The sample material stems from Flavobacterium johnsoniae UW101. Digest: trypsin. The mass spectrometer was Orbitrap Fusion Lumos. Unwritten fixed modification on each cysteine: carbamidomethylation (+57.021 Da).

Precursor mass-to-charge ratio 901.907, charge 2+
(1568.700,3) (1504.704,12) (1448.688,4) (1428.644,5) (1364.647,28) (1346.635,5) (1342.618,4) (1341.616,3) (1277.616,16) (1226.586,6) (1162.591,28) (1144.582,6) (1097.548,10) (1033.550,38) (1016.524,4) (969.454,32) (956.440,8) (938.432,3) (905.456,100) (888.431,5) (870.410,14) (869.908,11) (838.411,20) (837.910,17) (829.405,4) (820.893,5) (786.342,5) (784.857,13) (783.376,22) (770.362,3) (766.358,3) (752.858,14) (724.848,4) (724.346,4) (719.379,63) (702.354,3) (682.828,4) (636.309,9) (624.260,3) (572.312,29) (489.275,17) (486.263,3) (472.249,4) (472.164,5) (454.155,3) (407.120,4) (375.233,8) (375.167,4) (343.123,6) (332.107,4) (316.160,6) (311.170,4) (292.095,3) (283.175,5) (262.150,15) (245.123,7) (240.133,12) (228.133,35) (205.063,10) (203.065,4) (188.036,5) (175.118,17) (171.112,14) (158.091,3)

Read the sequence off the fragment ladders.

Converting the precursor at m/z 901.907 (2+) to neutral mass gives 1801.799 Da.

y series | from C-terminus | start H2O + H+ (19.018):
y1 175.118: +156.100 = R
y2 262.150: +87.032 = S
y3 375.233: +113.083 = L/I
y4 489.275: +114.042 = N
y5 636.309: +147.034 = M(+15.99)
y6 783.376: +147.067 = F
y7 969.454: +186.078 = W
y8 1097.548: +128.094 = K
y9 1226.586: +129.038 = E
y10 1341.616: +115.030 = D
y11 1428.644: +87.028 = S
From the last y ion to the whole peptide (MH+): 374.16 = an open gap

Here is the b series, read from the N-terminus and starting from a proton (1.007):
b2 171.112: +170.105 = a gap, perhaps A + V, or G + L/I
b3 228.133: +57.021 = G
b4 375.167: +147.034 = M(+15.99)

Result: [170.105]GM[Oxidation]SDEKWFM[Oxidation]NLSR, incomplete where a mass is shown. Mass does not tell L from I, so L stands for either.

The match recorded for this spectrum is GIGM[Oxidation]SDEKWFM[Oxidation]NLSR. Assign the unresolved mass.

The gap of 170.105 is GI, calculated 170.106.
Peptide mass: 1801.813 Da (calculated).

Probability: 0.99
Annotated peaks: y1 = 175.12, y2 = 262.15, y3 = 375.23, y4 = 489.28, y5 = 636.31, y6 = 783.38, y7 = 969.45, y8 = 1097.55, y9 = 1226.59, y10 = 1341.62, y11 = 1428.64, b2 = 171.11, b3 = 228.13, b4 = 375.17, y1-NH3 = 158.09, y2-NH3 = 245.12, y4-NH3 = 472.25, y5-CH4SO = 572.31, y6-CH4SO = 719.38, y7-CH4SO = 905.46, y8-CH4SO = 1033.55, y9-CH4SO = 1162.59, y10-CH4SO = 1277.62, y11-CH4SO = 1364.65, y13-CH4SO = 1568.70, b4-CH4SO = 311.17, b8-CH4SO = 770.36, b9-CH4SO = 956.44, prec-CH4SO++ = 869.91, internal GM[Oxidation]S = 292.10, internal SDE = 332.11, internal GM[Oxidation]SD = 407.12, prec-CH4SO++ isotope = 870.41, y10 isotope = 1342.62